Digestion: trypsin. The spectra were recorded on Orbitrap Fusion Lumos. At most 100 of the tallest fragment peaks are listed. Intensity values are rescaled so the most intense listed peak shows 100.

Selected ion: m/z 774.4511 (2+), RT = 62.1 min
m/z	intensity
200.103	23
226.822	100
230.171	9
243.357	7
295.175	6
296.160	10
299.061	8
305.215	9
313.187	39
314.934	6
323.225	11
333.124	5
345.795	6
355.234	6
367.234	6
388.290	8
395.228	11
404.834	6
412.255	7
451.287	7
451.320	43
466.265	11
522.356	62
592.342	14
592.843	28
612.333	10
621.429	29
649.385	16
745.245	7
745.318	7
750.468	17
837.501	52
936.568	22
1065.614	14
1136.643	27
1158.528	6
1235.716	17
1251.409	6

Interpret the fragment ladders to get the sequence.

The precursor appears at m/z 774.4511 with charge 2+; its neutral mass is 1546.888 Da.

The y ions, taken from the C-terminus, build up from water plus a proton (19.018):
y1 451.320: +432.302 = K(+304.21)
y2 522.356: +71.036 = A
y3 621.429: +99.073 = V
y4 750.468: +129.039 = E
y5 837.501: +87.033 = S
y6 936.568: +99.067 = V
y7 1065.614: +129.046 = E
y8 1136.643: +71.029 = A
y9 1235.716: +99.073 = V
Taking the last y ion from MH+ leaves 312.18 = an open gap

In the b series, reading runs from the N-terminus and begins at a proton (1.007):
b2 200.103: +199.096 = maybe A + Q; order not shown
b3 313.187: +113.084 = L/I
b4 412.255: +99.068 = V
b6 612.333: +200.078 = maybe A + E, or C + P; order not shown

Result: [gap 199.096]LVAEVSEVAK(+304.21), incomplete where a mass is shown. L = Leu or Ile.

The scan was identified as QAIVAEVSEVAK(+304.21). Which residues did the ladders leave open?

- QA: calculated 199.096, observed 199.096
Total: 1546.889 Da calculated, 1546.888 Da from the precursor.

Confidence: 0.99
Fragment annotation: b2 = 200.103, b3-H2O = 295.175, b3-NH3 = 296.160, intact tag = 305.215, b3 = 313.187, internal AIVA = 355.234, b4-NH3 = 395.228, b4 = 412.255, y1 = 451.320, b5-NH3 = 466.265, y2 = 522.356, b6 = 612.333, y3 = 621.429, y4 = 750.468, y5 = 837.501, y6 = 936.568, y7 = 1065.614, y8 = 1136.643, y9 = 1235.716